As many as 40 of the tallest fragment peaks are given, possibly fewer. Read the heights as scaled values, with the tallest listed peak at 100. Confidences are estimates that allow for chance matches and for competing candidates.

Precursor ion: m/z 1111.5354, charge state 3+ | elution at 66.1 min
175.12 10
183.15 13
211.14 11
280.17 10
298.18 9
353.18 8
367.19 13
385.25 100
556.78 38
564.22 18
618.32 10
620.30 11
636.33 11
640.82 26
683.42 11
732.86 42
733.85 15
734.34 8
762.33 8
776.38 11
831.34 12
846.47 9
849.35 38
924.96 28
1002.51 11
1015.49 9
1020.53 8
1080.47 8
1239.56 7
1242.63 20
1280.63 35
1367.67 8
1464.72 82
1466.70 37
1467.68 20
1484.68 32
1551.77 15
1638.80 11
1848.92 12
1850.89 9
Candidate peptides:
  FQGAC[Carbamidomethyl]PTSPPPVSSAPLSSPSPAPGC[Carbamidomethyl]DNAIPLR	good, 90%
Monoisotopic mass: 3331.5965 Da | Explained intensity: 80% | Bond coverage: 15 of 32 | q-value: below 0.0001 | Protein: Mucin-5B (MUC5B, Q9HC84) | Residues: 4982-5014 | Taxon: Homo sapiens | Neutral mass: 3331.584 Da | Residues the ladder does not order: F1-C5, P6-T7, P9-V12, S13-A15, P16-L17, P22-A23, G25-D27, N28-I30, P31-L32
Marked peaks:
175.12 10 y1
183.15 13 int(PL-CO)
211.14 11 int(PL)
280.17 10 int(PLS-H2O)
298.18 9 int(PLS)
353.18 8 int(PSPA)
367.19 13 ?
385.25 100 y3
556.78 38 y10^2+
564.22 18 b5
618.32 10 ?
620.30 11 ?
636.33 11 ?
640.82 26 y12^2+
683.42 11 y6
732.86 42 y14^2+
733.85 15 ?
734.34 8 ?
762.33 8 b7
776.38 11 y15^2+
831.34 12 b8-H2O
846.47 9 ?
849.35 38 b8
924.96 28 y18^2+
1002.51 11 ?
1015.49 9 y9
1020.53 8 ?
1080.47 8 ?
1239.56 7 b12
1242.63 20 y25^2+
1280.63 35 y12
1367.67 8 y13
1464.72 82 y14
1466.70 37 ?
1467.68 20 ?
1484.68 32 b15
1551.77 15 y15
1638.80 11 y16
1848.92 12 y18
1850.89 9 b19-H2O

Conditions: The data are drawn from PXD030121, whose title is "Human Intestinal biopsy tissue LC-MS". Sample from Homo sapiens. Proteomic analysis of colon biopsy tissue from ulcerative colitis patients, comparing responders and non-responders to infliximab, and severe versus mild disease without infliximab history. The aim is to identify candidate drug targets and predictors of non-response to infliximab. Recorded for this sample: material: colon biopsy tissue; clinical group: severe ulcerative colitis; treatment: none (no infliximab history). Digestion protease: trypsin. MS2 spectra: HCD, acquired on Orbitrap Exploris 480.